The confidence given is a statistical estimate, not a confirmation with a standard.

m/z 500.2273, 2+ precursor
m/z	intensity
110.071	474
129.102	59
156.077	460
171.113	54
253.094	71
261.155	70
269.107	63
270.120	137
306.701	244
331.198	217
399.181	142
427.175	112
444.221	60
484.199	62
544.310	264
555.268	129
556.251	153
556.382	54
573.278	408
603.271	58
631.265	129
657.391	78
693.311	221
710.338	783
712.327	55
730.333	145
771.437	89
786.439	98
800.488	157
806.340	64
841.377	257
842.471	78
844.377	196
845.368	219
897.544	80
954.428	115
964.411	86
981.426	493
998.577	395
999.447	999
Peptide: GTMHGFVNH (very strong)
Molecular formula: C43H62N14O12S
Calculated monoisotopic mass: 998.4392 Da
Precursor mass error: +0.8 ppm
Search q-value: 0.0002
Source protein: Anoctamin-1 (ANO1, Q5XXA6)
Location: 825-833
Taxon: Homo sapiens
Measured neutral mass: 998.440 Da
Order not fixed by the main ion series: G1-T2
Assigned peaks: y1 = 156.077; y2 = 270.120; y5 = 573.278; y6 = 710.338; y7 = 841.377; b4 = 427.175; b5 = 484.199; b6 = 631.265; b7 = 730.333; b8 = 844.377; y2-NH3 = 253.094; y5-NH3 = 556.251; y6-NH3 = 693.311; b7-H2O = 712.327; a4 = 399.181; a6 = 603.271; precursor = 999.447; internal MH = 269.107; imm H = 110.071
Probably mixed in: ASANLGGVPSK (2+, m/z 500.78): y3 = 331.198; y6 = 544.310; y7 = 657.391; y8 = 771.437; y9 = 842.471

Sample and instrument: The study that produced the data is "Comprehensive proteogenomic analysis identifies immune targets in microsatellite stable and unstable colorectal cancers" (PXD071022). Organism of origin: Homo sapiens. Experimental condition: material: primary tumor tissue (colon); clinical group: gastrointestinal stromal tumor; extract: HLA class I peptides (W6/32 immunoprecipitation). The experiment did not involve protease digestion of the sample. Acquired on Orbitrap Ascend.